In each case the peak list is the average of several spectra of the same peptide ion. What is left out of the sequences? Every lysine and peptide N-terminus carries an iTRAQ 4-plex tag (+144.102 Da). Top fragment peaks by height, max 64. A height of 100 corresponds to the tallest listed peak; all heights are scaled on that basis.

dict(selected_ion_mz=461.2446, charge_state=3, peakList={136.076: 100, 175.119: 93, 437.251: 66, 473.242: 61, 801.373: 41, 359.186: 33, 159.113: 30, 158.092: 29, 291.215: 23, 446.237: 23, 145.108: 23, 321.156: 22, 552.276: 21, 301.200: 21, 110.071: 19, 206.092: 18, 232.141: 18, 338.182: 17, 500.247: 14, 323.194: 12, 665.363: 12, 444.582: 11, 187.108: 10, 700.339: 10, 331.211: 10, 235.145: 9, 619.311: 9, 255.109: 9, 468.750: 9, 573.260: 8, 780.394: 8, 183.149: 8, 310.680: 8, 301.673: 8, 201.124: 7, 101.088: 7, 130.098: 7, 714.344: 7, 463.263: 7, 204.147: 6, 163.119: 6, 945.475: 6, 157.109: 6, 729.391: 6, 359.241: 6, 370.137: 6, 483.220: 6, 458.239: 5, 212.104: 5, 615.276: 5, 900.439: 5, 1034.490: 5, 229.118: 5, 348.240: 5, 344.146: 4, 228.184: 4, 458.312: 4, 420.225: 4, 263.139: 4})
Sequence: SVDRDLDVYR, 99%
Molecular formula: C56[13C]3H96N17[15N]O20
Calculated monoisotopic mass: 1380.7119 Da
Intensity explained: 66%
Backbone bonds with an ion: 9 of 9
Protein match: Protein THYLAKOID FORMATION 1, chloroplastic (THF1, Q9SKT0)
Location: 235-244
Residues whose order the peaks leave open: none
Ion assignments: {"175.119": "y1", "338.182": "y2", "437.251": "y3", "552.276": "y4", "665.363": "y5", "780.394": "y6", "468.750": "y7++", "232.141": "b1", "331.211": "b2", "446.237": "b3", "301.673": "b4++", "359.186": "b5++", "945.475": "b7", "473.242": "b7++", "157.109": "y1-H2O", "158.092": "y1-NH3", "321.156": "y2-NH3", "420.225": "y3-NH3", "1034.490": "y8-NH3", "700.339": "b5-NH3", "204.147": "a1", "201.124": "DL-CO internal", "229.118": "DL internal", "235.145": "VY-CO internal", "263.139": "VY internal", "344.146": "DLD internal", "500.247": "DRDL internal", "136.076": "Y immonium", "145.108": "tag ion"}

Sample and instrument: Species sampled: Arabidopsis thaliana. Frag. method: HCD.